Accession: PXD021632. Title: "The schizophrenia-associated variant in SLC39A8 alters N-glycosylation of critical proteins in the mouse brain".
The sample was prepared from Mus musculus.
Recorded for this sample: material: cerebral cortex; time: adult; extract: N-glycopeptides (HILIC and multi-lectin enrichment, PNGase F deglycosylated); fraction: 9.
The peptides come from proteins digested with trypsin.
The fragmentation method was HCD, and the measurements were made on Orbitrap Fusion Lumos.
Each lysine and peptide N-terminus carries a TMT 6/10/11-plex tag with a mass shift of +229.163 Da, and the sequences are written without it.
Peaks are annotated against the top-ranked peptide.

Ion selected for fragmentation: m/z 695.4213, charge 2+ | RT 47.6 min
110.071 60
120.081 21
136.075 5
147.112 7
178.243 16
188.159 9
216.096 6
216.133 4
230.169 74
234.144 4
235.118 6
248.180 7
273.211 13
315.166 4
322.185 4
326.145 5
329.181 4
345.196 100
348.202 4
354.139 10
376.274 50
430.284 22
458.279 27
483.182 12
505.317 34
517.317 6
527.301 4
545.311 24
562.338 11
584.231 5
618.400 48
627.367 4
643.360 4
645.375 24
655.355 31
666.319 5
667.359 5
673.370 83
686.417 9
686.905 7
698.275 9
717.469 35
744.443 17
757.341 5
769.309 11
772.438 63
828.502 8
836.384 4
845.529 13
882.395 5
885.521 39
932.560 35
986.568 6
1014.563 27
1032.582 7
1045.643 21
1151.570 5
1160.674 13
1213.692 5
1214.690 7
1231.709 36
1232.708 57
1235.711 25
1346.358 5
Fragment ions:
| m/z | ion |
|---|---|
| 216.10 | internal SQ |
| 230.17 | cleaved tag |
| 315.17 | internal SQV |
| 329.18 | internal ISQ |
| 345.20 | b1 |
| 376.27 | y1 |
| 430.28 | a2 |
| 458.28 | b2 |
| 505.32 | y2 |
| 517.32 | a3 |
| 527.30 | b3-H2O |
| 545.31 | b3 |
| 618.40 | y3 |
| 645.38 | a4 |
| 655.36 | b4-H2O |
| 673.37 | b4 |
| 686.42 | p-H2O++ |
| 686.91 | p-NH3++ |
| 717.47 | y4 |
| 744.44 | a5 |
| 772.44 | b5 |
| 828.50 | y5-NH3 |
| 845.53 | y5 |
| 885.52 | b6 |
| 932.56 | y6 |
| 986.57 | a7 |
| 1014.56 | b7 |
| 1045.64 | y7 |
Candidate: N[Deamidated]ISQVLEK
ID confidence: 0.99
Molecular formula: C56[13C]8H110N12[15N]2O19 | Calculated mass: 1388.8281 Da | Intensity explained: 66% | Taxon: Mus musculus | Order not fixed by the main ion series: none